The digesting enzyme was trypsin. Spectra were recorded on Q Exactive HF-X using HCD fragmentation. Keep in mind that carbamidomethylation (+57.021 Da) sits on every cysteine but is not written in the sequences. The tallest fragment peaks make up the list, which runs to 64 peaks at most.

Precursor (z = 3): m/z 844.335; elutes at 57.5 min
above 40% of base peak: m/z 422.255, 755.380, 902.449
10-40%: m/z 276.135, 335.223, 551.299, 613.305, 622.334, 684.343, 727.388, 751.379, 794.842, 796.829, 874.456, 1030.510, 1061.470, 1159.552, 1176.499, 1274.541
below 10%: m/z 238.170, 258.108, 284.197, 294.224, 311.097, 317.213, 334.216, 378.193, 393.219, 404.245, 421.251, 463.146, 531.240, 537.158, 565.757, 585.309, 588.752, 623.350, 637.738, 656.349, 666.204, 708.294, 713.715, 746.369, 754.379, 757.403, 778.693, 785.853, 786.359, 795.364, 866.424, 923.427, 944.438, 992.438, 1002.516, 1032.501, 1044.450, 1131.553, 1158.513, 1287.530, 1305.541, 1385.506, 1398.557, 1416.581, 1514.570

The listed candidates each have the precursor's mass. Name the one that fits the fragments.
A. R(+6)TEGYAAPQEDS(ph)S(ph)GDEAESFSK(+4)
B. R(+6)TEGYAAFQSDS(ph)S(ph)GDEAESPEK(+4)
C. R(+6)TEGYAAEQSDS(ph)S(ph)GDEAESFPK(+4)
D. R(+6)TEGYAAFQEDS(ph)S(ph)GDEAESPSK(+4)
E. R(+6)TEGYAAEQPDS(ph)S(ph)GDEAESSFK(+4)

Candidate D, R(+6)TEGYAAFQEDS(ph)S(ph)GDEAESPSK(+4).

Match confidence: 0.99
Fragment assignments:
  238.17 y2
  258.11 internal QE
  276.14 internal FQ
  317.21 y3-H2O
  335.22 y3
  378.19 b7++
  393.22 b3
  404.25 y4-H2O
  422.26 y4
  551.30 y5
  585.31 a5
  613.31 b5
  622.33 y6
  637.74 y12-H3PO4++
  656.35 a6
  684.34 b6
  727.39 a7
  751.38 y7
  755.38 b7
  874.46 a8
  902.45 b8
  923.43 y9
  1002.52 a9
  1030.51 b9
  1131.55 a10
  1159.55 b10